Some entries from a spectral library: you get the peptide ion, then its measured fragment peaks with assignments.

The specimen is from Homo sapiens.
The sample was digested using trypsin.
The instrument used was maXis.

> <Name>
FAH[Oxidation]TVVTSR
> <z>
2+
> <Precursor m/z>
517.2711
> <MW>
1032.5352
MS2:
  227.114, 3
  257.137, 3
  262.152, 3 (y2)
  306.753, 3
  344.691, 3
  357.216, 3
  363.198, 13 (y3)
  372.168, 4 (b3)
  378.556, 3
  399.163, 3
  409.240, 5
  418.234, 7
  421.201, 3
  438.261, 3
  439.210, 6
  445.259, 3
  460.307, 3
  462.268, 22 (y4)
  465.241, 3
  467.240, 3
  474.223, 3
  508.288, 3
  510.267, 6
  519.272, 13
  544.311, 4 (y5-NH3)
  553.313, 4
  555.275, 8
  561.334, 14 (y5)
  572.286, 8 (b5)
  577.261, 11
  600.326, 5
  605.336, 3
  611.287, 3
  616.376, 4
  619.333, 3
  634.330, 6
  646.356, 4
  654.382, 3
  662.384, 17 (y6)
  669.303, 3
  673.368, 4
  689.377, 3
  696.357, 8
  706.295, 10
  713.430, 17
  715.442, 6
  747.407, 3
  773.398, 4
  798.408, 22 (y7-NH3)
  808.439, 4
  815.441, 20 (y7)
  819.391, 24
  827.540, 3
  833.419, 14
  845.429, 3
  858.475, 3
  868.397, 4
  886.475, 15 (y8)
  973.576, 5
  1014.565, 9
  1017.570, 13
  1032.580, 100
  1036.534, 33
  1704.901, 3
Chance of being right: 0.90